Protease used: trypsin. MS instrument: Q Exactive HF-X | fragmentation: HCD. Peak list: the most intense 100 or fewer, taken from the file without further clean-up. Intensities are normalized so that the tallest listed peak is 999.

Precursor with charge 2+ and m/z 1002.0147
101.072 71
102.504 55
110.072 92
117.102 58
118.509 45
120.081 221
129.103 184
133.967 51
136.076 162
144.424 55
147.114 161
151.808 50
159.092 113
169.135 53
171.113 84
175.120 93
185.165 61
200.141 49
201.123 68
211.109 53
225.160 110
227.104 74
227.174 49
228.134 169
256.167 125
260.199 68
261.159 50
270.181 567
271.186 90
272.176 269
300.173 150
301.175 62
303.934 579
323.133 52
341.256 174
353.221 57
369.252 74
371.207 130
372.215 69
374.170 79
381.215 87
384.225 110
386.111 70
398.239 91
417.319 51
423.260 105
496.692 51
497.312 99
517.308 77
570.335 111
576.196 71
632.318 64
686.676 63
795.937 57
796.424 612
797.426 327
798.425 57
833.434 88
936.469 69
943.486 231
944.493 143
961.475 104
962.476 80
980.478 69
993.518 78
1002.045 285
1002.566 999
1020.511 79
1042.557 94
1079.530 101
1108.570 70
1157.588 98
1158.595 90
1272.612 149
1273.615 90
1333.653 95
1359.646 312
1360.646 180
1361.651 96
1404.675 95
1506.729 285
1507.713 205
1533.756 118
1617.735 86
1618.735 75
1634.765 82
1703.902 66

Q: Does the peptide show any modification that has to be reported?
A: Yep: deamidation on N8.

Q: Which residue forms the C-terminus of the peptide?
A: K (lysine).

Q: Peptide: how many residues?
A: Length: 17 residues.

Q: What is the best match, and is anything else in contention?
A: {"IGVVQFSN[+0.9840]DVFPEFYLK": 0.99}

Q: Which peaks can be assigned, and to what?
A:
m/z 147.114: y1
m/z 260.199: y2
m/z 423.260: y3
m/z 570.335: y4
m/z 796.424: y6
m/z 943.486: y7
m/z 1042.557: y8
m/z 1157.588: y9
m/z 1272.612: y10
m/z 1359.646: y11
m/z 1506.729: y12
m/z 1634.765: y13
m/z 171.113: b2
m/z 270.181: b3
m/z 369.252: b4
m/z 497.312: b5
m/z 961.475: b9
m/z 129.103: y1-H2O
m/z 1617.735: y13-NH3
m/z 936.469: y16-H2O++
m/z 341.256: a4
m/z 993.518: prec-NH3++
m/z 200.141: internal-VQ-CO
m/z 227.104: internal-PE
m/z 228.134: internal-VQ
m/z 256.167: internal-GVV
m/z 374.170: internal-FPE
m/z 384.225: internal-GVVQ
m/z 101.072: immonium Q
m/z 120.081: immonium F
m/z 136.076: immonium Y
m/z 271.186: b3 isotope
m/z 797.426: y6 isotope
m/z 798.425: y6 2nd isotope
m/z 944.493: y7 isotope
m/z 962.476: b9 isotope
m/z 1158.595: y9 isotope
m/z 1273.615: y10 isotope
m/z 1360.646: y11 isotope
m/z 1361.651: y11 2nd isotope
m/z 1618.735: y13-NH3 isotope

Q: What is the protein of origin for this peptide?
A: Collagen alpha-3(VI) chain (Col6a3, E9PWQ3), residues 1472 to 1488.

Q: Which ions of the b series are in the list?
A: b2, b3, b4, b5 and b9.

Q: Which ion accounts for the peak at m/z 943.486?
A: The peak at m/z 943.486 comes from y7, that is, the last 7 residues (FPEFYLK), charge 1+.